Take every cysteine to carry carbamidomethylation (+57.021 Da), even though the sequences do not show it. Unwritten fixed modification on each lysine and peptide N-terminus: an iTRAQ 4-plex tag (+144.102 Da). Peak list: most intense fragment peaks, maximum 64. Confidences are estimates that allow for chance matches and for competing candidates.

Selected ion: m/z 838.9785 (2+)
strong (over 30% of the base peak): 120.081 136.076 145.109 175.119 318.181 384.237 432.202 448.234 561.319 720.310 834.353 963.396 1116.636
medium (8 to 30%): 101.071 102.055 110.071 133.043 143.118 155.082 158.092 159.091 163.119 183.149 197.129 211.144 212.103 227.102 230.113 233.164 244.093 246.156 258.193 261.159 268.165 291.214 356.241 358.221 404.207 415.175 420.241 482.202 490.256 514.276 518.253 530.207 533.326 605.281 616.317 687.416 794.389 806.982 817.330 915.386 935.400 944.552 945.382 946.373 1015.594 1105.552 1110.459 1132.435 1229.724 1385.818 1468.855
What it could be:
* M[Oxidation]GVITASGLAGLLSAR, very strong, 99%
Monoisotopic mass: 1675.9413 Da; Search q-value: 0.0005; Protein's organism: Mus musculus; Observed mass: 1675.942 Da
Fragment ions:
mz,ion
175.12,y1
246.16,y2
687.42,y7
944.55,y10
1015.59,y11
1116.64,y12
1229.72,y13
1385.82,y15
448.23,b3
561.32,b4
158.09,y1-NH3
384.24,b3-CH4SO
420.24,a3
533.33,a4
806.98,parent-CH4SO++
145.11,tag ion

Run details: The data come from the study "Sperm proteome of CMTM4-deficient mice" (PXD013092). The origin of the sample is Mus musculus. Sample conditions: material: sperm; itraq mix: Cmtm4 knockout and wild type. Protease for the digest: trypsin. The mass spectrometer used for acquisition was Q Exactive.